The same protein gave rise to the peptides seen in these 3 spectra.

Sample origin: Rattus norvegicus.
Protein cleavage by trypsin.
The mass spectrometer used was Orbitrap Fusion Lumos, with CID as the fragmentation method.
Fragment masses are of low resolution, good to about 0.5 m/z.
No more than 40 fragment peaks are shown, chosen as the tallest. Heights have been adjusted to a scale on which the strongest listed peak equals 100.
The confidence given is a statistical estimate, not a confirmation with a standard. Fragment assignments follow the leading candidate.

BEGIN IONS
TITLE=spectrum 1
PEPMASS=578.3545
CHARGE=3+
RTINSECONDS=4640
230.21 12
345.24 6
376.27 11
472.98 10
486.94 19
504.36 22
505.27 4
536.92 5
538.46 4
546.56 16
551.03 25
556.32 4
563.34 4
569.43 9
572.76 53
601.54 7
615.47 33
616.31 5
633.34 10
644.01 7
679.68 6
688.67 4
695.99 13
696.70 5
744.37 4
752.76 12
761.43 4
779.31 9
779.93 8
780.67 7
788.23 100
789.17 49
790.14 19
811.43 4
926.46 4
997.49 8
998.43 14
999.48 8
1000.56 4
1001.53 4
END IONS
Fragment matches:
376.27: y_1
504.36: y_3
633.34: y_4
761.43: y_5
695.99: y_9(2+)
486.94: b_5(2+)
551.03: b_6(2+)
615.47: b_7(2+)
644.01: b_8(2+)
679.68: b_9(2+)
744.37: y_5-NH3
572.76: prec-H2O(3+)
505.27: y_3 M+1
Interpretation: (+229.16)-IK(+229.16)SGQQEGAK(+229.16)
Estimated confidence: 0.99

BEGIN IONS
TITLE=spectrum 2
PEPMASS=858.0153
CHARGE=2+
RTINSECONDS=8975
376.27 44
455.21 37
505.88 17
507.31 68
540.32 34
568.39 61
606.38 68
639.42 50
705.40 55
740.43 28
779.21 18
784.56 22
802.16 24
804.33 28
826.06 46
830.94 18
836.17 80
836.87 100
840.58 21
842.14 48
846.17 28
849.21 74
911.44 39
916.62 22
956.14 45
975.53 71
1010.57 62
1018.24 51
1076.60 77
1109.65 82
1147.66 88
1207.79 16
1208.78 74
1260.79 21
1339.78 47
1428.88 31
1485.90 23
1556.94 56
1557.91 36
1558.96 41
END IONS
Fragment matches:
376.27: y_1
507.31: y_2
606.38: y_3
705.40: y_4
804.33: y_5
975.53: y_7
1076.60: y_8
1147.66: y_9
1260.79: y_10
1428.88: y_12
455.21: b_3
568.39: b_4
639.42: b_5
740.43: b_6
911.44: b_8
1010.57: b_9
1109.65: b_10
1208.78: b_11
1339.78: b_12
540.32: a_4
849.21: prec-H2O(2+)
Interpretation: (+229.16)-GPALATGNVVVMK(+229.16)
Estimated confidence: 0.99

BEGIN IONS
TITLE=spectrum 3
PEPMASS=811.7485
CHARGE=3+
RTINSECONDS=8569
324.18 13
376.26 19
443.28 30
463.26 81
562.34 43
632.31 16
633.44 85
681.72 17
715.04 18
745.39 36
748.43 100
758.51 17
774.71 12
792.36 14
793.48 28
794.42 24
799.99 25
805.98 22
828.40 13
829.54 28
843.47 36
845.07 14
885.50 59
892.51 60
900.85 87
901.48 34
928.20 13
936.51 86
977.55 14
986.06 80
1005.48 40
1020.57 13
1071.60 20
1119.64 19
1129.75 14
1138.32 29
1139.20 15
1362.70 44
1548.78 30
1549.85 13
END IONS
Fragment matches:
376.26: y_1
463.26: y_2
562.34: y_3
633.44: y_4
748.43: y_5
885.50: y_6
443.28: y_6(2+)
1071.60: y_7
715.04: y_10(2+)
845.07: y_12(2+)
901.48: y_13(2+)
632.31: b_3
745.39: b_4
892.51: b_5
1005.48: b_6
1119.64: b_7
1362.70: b_9
681.72: b_9(2+)
1548.78: b_10
774.71: b_10(2+)
843.47: b_11(2+)
900.85: b_12(2+)
936.51: b_13(2+)
986.06: b_14(2+)
1020.57: b_15-H2O(2+)
805.98: prec-H2O(3+)
1549.85: b_10 M+1
Interpretation: (+229.16)-C(+57.02)NQIFINNEWHDAVSK(+229.16)
Estimated confidence: 0.99

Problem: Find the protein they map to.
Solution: Aldehyde dehydrogenase, mitochondrial (Aldh2, P11884).

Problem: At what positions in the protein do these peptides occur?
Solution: CNQIFINNEWHDAVSK (38-53), GPALATGNVVVMK (199-211), IKSGQQEGAK (376-385).

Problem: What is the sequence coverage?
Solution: 8% coverage, from 39 of 519 residues.